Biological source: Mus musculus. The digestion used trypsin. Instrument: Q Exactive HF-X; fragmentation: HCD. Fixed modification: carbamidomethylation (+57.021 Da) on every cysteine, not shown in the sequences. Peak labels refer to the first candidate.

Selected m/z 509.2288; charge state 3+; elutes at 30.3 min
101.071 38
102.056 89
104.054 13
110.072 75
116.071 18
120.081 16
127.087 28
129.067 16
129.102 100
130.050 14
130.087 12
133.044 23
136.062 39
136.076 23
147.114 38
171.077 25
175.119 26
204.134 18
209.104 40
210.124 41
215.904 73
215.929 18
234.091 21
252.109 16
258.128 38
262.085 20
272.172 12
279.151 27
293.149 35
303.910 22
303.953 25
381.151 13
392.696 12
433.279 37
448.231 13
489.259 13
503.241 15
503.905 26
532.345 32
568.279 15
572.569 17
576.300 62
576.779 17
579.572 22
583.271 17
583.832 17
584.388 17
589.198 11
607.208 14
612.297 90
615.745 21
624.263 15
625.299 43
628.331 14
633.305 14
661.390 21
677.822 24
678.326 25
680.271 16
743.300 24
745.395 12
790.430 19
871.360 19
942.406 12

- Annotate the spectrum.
  147.114 → y1+
204.134 → y2+
433.279 → y4+
532.345 → y5+
661.390 → y6+
790.430 → y7+
568.279 → y10++
262.085 → b2+
607.208 → b5+
129.102 → y1-H2O+
130.087 → y1-NH3+
589.198 → b5-H2O+
133.044 → a1+
234.091 → a2+
102.056 → imm. E

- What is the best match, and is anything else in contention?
  CTESEEEEVTKGK
Est. probability: 0.99
Alternative assignments: none in contention

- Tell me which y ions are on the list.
  y1, y2, y4, y5, y6, y7 and y10.

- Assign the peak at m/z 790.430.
  The annotation at m/z 790.430 is y7+, which stands for the last 7 residues (EEVTKGK), charge 1+.

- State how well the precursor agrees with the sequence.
  The calculated m/z comes out at 509.2277, for an error of +2.1 ppm.

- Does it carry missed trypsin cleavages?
  It contains 1, located after K11.